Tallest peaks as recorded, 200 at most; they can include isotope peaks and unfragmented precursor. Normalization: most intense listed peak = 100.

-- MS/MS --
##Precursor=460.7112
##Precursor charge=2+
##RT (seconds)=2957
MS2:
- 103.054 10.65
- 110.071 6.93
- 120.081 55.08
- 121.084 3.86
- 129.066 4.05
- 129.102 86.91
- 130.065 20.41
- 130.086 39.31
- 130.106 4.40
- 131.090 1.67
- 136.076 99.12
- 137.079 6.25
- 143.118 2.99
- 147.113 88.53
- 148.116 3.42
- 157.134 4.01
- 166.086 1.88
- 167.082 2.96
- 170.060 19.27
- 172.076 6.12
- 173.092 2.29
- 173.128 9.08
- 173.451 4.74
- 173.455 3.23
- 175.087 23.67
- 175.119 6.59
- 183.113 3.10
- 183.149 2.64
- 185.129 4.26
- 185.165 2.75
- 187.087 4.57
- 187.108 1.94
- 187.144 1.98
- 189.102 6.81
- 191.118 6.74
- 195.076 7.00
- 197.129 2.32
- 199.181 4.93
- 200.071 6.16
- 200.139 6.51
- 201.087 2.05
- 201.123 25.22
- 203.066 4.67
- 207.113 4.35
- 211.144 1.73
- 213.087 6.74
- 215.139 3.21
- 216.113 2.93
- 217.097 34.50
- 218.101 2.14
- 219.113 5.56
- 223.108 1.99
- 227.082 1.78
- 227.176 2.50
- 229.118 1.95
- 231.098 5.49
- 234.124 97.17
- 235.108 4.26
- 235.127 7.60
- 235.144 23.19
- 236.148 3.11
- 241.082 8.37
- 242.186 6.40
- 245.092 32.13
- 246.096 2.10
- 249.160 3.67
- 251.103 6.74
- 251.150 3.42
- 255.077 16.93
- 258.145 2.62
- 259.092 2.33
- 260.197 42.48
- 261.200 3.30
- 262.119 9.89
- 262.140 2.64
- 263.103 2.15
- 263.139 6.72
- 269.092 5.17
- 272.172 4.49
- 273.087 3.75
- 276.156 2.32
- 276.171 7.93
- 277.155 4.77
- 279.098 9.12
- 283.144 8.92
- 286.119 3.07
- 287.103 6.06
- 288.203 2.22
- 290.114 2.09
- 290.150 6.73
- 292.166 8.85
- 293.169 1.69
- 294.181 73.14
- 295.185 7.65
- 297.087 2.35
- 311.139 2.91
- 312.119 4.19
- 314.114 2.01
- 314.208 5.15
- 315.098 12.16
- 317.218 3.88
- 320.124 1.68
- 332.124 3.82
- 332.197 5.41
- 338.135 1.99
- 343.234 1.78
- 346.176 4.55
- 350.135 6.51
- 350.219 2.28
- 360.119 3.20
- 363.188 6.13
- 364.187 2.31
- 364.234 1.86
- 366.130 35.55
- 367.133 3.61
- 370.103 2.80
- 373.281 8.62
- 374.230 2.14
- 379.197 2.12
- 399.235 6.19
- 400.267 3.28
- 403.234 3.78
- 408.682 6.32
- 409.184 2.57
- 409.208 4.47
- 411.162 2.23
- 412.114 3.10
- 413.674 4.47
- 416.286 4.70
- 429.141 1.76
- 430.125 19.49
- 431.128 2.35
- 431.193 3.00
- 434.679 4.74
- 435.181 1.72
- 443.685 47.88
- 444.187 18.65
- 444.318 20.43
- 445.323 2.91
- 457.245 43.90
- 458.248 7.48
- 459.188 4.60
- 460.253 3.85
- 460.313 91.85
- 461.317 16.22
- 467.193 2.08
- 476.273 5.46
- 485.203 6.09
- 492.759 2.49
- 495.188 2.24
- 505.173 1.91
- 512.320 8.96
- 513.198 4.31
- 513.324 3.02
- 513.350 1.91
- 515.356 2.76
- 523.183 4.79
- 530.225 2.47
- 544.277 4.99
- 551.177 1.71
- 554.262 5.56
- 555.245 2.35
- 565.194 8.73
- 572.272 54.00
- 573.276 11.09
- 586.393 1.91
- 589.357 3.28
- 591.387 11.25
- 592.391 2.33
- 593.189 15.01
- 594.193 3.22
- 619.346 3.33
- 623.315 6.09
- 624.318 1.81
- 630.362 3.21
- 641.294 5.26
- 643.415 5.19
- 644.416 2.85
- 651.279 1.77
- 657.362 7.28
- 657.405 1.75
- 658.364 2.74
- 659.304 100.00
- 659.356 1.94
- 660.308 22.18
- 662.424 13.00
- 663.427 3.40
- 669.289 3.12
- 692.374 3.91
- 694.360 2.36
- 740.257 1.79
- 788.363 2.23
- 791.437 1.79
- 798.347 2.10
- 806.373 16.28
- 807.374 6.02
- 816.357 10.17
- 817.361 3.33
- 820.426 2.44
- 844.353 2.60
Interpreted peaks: 147.11 (y1 +K), 294.18 (y2 +F), 457.25 (y3 +Y), 572.27 (y4 +D), 659.30 (y5 +S), 806.37 (y6 +F), 262.12 (b2 +NF), 129.10 (y1-H2O), 130.09 (y1-NH3), 276.17 (y2-H2O), 277.16 (y2-NH3), 554.26 (y4-H2O), 555.25 (y4-NH3), 641.29 (y5-H2O), 788.36 (y6-H2O), 245.09 (b2-NH3), 332.12 (b3-NH3), 234.12 (a2), 203.07 (internal SD), 207.11 (internal FS-CO), 217.10 (internal FS-H2O), 235.11 (internal FS), 251.10 (internal DY-CO), 279.10 (internal DY), 283.14 (internal YF-CO), 311.14 (internal YF), 350.14 (internal FSD), 366.13 (internal SDY), 513.20 (internal FSDY), 120.08 (imm F), 136.08 (imm Y), 121.08 (imm F 13C), 130.11 (y1-H2O 13C), 131.09 (y1-NH3 13C), 137.08 (imm Y 13C), 148.12 (y1 13C), 218.10 (internal FS-H2O 13C), 235.13 (a2 13C), 246.10 (b2-NH3 13C), 295.19 (y2 13C), 367.13 (internal SDY 13C), 458.25 (y3 13C), 573.28 (y4 13C), 660.31 (y5 13C), 807.37 (y6 13C)
Hits:
- NFSDYFK (99%)
Calculated monoisotopic mass: 919.4076 Da; Intensity explained: 52%

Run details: Species in the dataset: Sulfurospirillum multivorans and Sulfurospirillum cavolei NBRC 109482. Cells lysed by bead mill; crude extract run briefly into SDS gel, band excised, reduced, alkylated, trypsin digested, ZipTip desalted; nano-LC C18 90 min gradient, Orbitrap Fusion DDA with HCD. Conditions of this sample: material: cells; extract: crude extract, short SDS gel cleanup. Digestion of the proteins employed trypsin. Acquisition details: instrument Orbitrap Fusion, fragmentation HCD.